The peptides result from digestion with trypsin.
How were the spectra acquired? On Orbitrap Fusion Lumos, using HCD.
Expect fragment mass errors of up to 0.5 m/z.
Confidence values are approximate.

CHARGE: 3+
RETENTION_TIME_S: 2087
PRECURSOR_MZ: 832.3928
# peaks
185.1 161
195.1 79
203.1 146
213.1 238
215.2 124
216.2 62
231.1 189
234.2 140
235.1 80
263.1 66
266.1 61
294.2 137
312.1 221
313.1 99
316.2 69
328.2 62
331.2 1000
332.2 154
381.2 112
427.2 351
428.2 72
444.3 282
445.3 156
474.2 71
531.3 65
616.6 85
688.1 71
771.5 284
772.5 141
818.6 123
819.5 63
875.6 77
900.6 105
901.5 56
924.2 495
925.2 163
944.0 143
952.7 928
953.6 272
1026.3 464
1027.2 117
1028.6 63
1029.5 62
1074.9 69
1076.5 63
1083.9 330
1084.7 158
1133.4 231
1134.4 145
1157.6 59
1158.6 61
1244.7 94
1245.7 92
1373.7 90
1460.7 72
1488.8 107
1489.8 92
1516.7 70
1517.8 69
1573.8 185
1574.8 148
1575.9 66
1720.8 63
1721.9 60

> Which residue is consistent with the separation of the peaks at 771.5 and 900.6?
It works out to 129.1, which fits glutamate (E) (residue mass 129.0).

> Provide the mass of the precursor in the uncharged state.
2494.157 Da, found by subtracting 1.00728 from the m/z and multiplying the difference by 3.

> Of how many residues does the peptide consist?
A total of 22 residues.

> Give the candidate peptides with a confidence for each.
ETVDFGPNFDESEKEPMVLPSK, near certain

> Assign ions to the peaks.
- 203.1: a2
- 213.1: b2-18
- 231.1: b2
- 234.2: y2
- 312.1: b3-18
- 331.2: y3
- 427.2: b4-18
- 428.2: b4-18+i
- 444.3: y4
- 616.6: y16^3
- 771.5: y7
- 772.5: y7+i
- 818.6: y14^2
- 875.6: y15^2
- 900.6: y8
- 901.5: y8+i
- 924.2: y16^2
- 952.7: y17^2
- 1026.3: y18^2
- 1028.6: y9
- 1083.9: y19^2
- 1133.4: y20^2
- 1157.6: y10
- 1244.7: y11
- 1245.7: y11+i
- 1373.7: y12
- 1488.8: y13
- 1489.8: y13+i